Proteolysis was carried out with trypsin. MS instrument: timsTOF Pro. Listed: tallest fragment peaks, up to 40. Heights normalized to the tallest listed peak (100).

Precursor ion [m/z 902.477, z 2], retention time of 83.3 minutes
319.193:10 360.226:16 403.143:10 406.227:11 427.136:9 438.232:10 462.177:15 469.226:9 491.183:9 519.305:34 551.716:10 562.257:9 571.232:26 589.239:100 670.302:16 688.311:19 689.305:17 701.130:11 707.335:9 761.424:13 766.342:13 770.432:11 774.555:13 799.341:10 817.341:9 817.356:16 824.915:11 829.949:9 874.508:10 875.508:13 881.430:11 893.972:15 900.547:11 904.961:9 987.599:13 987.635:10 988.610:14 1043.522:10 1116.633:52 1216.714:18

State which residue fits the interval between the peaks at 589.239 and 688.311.
Difference 99.072, in line with valine (V) (residue mass 99.068).

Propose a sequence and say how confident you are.
SSEGEVVELIEIISTAK (confidence 0.99)

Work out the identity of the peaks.
319.193: y3, 403.143: SEGE internal, 406.227: y4, 519.305: y5, 571.232: b6-H2O, 589.239: b6, 670.302: b7-H2O, 688.311: b7, 761.424: y7, 799.341: b8-H2O, 817.356: b8, 874.508: y8, 893.972: parent-NH3++, 987.599: y9, 988.610: y9 iso1, 1043.522: b10, 1116.633: y10

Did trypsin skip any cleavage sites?
No, none.

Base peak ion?
That's b6 at m/z 589.239, in other words the first 6 residues (SSEGEV), charge 1+.

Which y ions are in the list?
y3, y4, y5, y7, y8, y9 and y10.